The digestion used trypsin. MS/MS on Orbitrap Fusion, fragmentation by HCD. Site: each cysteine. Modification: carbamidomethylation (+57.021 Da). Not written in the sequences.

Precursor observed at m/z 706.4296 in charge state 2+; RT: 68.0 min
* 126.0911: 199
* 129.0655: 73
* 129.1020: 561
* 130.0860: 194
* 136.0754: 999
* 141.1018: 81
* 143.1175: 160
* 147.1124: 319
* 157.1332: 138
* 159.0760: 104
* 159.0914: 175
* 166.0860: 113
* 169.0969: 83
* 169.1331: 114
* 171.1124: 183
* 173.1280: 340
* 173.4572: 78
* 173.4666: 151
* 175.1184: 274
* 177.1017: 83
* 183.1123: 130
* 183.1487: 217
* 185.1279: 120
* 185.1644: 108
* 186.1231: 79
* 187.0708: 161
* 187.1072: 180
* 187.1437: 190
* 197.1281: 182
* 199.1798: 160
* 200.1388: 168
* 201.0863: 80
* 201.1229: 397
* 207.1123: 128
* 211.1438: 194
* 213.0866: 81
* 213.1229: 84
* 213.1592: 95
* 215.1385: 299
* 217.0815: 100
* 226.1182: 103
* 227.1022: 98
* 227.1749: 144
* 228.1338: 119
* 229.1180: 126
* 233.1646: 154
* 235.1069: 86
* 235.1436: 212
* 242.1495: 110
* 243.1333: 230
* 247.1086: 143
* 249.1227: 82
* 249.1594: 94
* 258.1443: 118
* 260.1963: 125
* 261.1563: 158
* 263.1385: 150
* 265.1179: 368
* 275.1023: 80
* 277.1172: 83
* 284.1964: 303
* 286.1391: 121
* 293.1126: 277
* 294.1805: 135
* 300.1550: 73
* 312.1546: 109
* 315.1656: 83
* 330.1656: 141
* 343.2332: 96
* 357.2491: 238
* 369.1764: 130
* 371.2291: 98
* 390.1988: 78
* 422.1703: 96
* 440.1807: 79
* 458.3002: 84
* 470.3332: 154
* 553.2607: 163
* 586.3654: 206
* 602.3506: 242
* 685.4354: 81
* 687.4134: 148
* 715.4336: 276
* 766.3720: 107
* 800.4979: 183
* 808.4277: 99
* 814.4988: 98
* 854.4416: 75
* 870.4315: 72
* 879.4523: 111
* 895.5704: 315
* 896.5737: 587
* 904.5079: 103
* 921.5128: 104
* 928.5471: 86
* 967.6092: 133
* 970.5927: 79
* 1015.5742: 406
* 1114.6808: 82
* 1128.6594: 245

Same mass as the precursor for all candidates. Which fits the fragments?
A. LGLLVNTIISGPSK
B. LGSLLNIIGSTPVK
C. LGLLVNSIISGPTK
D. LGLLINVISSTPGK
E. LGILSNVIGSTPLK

It's E: LGILSNVIGSTPLK. In terms of matched b and y ions, the counts are 5 for A, 7 for B, 7 for C, 5 for D and 12 for E.

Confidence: confident
Labelled peaks: 129.1020 (y1-H2O), 130.0860 (y1-NH3), 143.1175 (a2), 147.1124 (y1), 171.1124 (b2), 260.1963 (y2), 284.1964 (b3), 357.2491 (y3), 458.3002 (y4), 602.3506 (y6), 715.4336 (y7), 814.4988 (y8), 928.5471 (y9), 1015.5742 (y10), 1128.6594 (y11)